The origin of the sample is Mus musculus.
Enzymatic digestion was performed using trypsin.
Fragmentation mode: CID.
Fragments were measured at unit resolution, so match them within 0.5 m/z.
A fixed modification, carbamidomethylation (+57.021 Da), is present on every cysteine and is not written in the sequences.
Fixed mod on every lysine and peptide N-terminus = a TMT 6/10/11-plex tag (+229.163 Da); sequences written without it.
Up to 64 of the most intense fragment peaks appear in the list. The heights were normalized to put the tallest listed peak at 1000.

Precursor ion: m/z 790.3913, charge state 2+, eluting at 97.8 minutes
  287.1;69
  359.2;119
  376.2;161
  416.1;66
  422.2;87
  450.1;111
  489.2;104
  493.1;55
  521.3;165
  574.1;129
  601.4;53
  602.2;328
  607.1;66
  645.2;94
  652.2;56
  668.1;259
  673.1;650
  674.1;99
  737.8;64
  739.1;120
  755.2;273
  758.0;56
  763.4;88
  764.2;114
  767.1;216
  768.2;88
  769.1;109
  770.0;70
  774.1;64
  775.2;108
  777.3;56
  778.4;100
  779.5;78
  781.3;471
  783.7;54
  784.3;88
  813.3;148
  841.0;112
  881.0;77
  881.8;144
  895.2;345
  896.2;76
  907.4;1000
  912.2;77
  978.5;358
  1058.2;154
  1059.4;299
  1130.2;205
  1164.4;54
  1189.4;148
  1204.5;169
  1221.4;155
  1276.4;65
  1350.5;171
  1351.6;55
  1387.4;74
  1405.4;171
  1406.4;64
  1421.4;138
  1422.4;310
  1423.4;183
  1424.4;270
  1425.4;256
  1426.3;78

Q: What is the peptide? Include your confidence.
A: GYAFVQYMSER (confident)

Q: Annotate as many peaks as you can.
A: 287.1 is b(1), 450.1 is b(2), 493.1 is a(3), 521.3 is b(3) or y(8)-H2O++, 668.1 is b(4), 767.1 is b(5), 768.2 is b(5) iso1, 781.3 is precursor-H2O++, 813.3 is y(6), 895.2 is b(6), 896.2 is b(6) iso1, 912.2 is y(7), 1058.2 is b(7), 1059.4 is y(8), 1130.2 is y(9), 1189.4 is b(8), 1387.4 is b(10)-H2O, 1405.4 is b(10), 1406.4 is b(10) iso1

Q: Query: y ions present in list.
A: y6, y7, y8 and y9.

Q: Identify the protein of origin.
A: RNA-binding Raly-like protein (Ralyl, Q8BTF8), residues 56 to 66.